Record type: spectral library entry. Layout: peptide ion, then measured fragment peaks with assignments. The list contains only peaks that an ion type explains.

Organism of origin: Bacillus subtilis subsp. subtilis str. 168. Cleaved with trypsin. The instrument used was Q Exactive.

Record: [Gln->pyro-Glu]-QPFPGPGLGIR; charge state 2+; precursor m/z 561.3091
120.0813 100 imm(F)
127.0864 8 internal PG-CO
155.0817 23 internal PG
175.1192 17 y1
181.0967 6 a2
209.0930 8 b2
345.2242 17 y3
383.7343 7 y8^2+
612.3840 54 y6
669.4022 52 y7
766.4537 31 y8
Confidence: 99%